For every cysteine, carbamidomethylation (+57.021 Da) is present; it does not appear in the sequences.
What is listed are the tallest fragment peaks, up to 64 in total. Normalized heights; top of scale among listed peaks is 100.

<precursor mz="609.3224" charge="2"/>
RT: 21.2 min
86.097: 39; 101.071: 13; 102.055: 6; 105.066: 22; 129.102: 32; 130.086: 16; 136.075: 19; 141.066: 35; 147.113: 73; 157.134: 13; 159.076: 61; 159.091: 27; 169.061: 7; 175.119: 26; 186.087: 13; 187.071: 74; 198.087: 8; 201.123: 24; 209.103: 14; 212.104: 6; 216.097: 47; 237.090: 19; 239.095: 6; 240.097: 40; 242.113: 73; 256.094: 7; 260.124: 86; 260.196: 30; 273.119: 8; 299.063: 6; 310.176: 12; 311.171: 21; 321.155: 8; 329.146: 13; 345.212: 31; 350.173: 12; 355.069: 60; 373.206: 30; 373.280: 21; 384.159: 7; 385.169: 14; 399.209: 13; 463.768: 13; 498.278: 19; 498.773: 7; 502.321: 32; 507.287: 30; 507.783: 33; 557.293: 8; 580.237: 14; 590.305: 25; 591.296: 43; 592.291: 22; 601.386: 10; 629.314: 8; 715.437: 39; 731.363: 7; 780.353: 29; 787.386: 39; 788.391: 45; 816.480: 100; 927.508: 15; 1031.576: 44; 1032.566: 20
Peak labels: imm. L/I = 86.097; imm. Q = 101.071; imm. E = 102.055; y1-H2O = 129.102; y1-NH3 = 130.086; y1 = 147.113; a2 = 159.076; b2-H2O = 169.061; b2 = 187.071; b3-H2O = 256.094; y2 = 260.196; y3 = 373.280; y8-H2O++ = 463.768; y4 = 502.321; y9-H2O++ = 507.287; y5 = 601.386; y6 = 715.437; y7 = 816.480; y8-NH3 = 927.508; y9 = 1031.576
Suggested sequence: GESQTNVEIIK
Probability: 99%
Modified residues: none
Chemical formula: C51H88N14O20
Theoretical neutral mass: 1216.6299 Da
Explained intensity: 39%
Bond coverage: 8 of 10
Protein: T-complex protein 1 subunit gamma (NEZAVI_LOCUS3609, A0A9P0EA35)
Organism: Nezara viridula
Order not fixed by the main ion series: G1-E2, S3-Q4

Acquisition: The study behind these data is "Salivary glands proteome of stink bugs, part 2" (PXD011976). The material is from Nezara viridula. Experimental condition: material: salivary glands; sex and stage: mature female; extract: soluble protein extract, trypsin digest. Proteolysis was carried out with trypsin. These spectra were measured on Q Exactive Plus.